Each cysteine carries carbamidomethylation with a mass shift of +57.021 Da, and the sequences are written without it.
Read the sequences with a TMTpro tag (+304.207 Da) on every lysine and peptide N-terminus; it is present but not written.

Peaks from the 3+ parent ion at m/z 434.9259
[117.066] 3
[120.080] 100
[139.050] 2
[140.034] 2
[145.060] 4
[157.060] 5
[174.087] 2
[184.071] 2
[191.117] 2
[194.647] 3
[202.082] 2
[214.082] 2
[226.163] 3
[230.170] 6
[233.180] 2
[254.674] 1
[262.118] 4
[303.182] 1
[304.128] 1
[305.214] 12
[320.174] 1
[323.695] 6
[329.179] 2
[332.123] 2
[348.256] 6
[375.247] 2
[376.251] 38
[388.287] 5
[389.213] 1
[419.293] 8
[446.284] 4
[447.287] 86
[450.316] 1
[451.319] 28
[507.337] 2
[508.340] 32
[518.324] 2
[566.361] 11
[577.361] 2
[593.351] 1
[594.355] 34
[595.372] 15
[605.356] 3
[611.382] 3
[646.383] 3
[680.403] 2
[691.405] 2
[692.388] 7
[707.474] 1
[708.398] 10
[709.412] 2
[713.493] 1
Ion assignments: 451.319 (y1), 226.163 (y1^2), 508.340 (y2), 254.674 (y2^2), 595.372 (y3), 709.412 (y4), 376.251 (b1), 447.287 (b2), 594.355 (b3), 708.398 (b4), 577.361 (y3-H2O), 691.405 (y4-H2O), 692.388 (y4-NH3), 348.256 (a1), 419.293 (a2), 566.361 (a3), 680.403 (a4), 117.066 (int. SG-CO), 145.060 (int. SG), 174.087 (int. NS-CO), 184.071 (int. NS-H2O), 202.082 (int. NS), 262.118 (int. FN), 120.080 (F immonium), 305.214 (whole tag)
Ranked matches:
* AAFNSGK (very high)
Calculated mass: 1301.7589 Da; Error: -2.3 ppm; Matched intensity: 86%; Cleavages seen: 6 of 6; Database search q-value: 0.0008; Species: Homo sapiens; Measured neutral mass: 1301.756 Da; Order not fixed by the main ion series: none

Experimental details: The analysed material came from Homo sapiens. Protease: trypsin. Instrument used: Orbitrap Exploris 480. Fragmentation used: HCD.